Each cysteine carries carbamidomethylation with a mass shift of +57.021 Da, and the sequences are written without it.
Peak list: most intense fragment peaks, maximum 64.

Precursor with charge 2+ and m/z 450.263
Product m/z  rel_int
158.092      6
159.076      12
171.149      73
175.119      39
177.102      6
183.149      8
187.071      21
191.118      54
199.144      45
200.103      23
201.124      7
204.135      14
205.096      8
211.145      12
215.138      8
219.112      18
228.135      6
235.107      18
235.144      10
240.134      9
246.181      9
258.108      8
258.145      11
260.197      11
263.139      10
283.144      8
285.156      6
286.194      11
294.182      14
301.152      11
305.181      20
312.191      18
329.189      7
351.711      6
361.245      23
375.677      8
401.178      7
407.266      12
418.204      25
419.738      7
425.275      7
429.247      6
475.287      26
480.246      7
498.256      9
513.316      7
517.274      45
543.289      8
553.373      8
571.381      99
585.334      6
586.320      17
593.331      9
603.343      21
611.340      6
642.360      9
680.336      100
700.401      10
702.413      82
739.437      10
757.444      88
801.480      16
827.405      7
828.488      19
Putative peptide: AAGEPLTIK
Chance of being right: 0.99
Formula: C40H70N10O13 | Calculated mass: 898.5124 Da | Backbone bonds with an ion: 6 of 8 | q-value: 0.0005 | Species: Aquifex aeolicus | Cleavage: one end was not made by the enzyme | Order not shown by the fragments: P5-L6, I8-K9
Annotation: 260.197 (y2+), 361.245 (y3+), 571.381 (y5+), 286.194 (y5++), 757.444 (y7+), 828.488 (y8+), 200.103 (b3+), 553.373 (y5-H2O+), 739.437 (y7-H2O+), 258.108 (internal AGE), 294.182 (internal PLT-H2O), 312.191 (internal PLT), 425.275 (internal PLTI)

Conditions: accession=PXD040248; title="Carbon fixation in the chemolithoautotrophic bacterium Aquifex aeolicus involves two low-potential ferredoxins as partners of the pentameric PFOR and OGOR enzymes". Biological source: Aquifex aeolicus. Recorded for this sample: strain: VF5; material: cells; medium: SME mineral medium with thiosulfate under H2/CO2; time: late exponential phase; extract: total protein extract (5% SDS), S-Trap digestion. The proteins underwent trypsin digestion. Instrument and fragmentation method: Q Exactive, HCD.